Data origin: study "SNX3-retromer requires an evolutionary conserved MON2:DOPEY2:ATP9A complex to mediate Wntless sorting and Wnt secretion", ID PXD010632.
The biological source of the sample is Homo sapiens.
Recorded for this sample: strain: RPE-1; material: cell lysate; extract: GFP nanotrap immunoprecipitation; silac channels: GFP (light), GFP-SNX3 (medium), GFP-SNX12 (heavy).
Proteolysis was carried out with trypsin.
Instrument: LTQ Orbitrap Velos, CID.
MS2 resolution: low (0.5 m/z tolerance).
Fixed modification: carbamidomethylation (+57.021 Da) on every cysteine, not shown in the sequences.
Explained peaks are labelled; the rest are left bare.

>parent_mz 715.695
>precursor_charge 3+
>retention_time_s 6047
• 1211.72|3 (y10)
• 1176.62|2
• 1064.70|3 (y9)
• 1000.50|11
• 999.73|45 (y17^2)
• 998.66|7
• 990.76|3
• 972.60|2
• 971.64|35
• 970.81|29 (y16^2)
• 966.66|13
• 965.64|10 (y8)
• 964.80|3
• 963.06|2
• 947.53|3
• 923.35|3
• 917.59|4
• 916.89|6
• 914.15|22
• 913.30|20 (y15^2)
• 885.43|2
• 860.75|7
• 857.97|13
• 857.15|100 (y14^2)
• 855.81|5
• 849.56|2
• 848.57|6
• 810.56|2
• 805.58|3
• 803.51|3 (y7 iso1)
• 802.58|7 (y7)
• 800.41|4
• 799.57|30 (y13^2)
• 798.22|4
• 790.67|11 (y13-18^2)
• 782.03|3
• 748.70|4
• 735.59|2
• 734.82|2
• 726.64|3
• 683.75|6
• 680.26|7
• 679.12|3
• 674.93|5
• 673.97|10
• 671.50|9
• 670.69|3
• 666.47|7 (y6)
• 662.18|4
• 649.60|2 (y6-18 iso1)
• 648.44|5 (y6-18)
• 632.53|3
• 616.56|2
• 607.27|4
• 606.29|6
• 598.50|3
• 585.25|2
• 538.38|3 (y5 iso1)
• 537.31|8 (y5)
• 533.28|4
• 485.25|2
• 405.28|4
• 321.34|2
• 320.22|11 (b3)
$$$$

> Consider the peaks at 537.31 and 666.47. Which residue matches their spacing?
The distance between the peaks is 129.16, which fits the residue mass of glutamate (E), 129.04.

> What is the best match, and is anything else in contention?
- FGDLDEQEFVYK[+8.0142]EPAITK[+8.0142]: 99%

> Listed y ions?
y5, y6, y7, y8, y9, y10, y13, y14, y15, y16 and y17.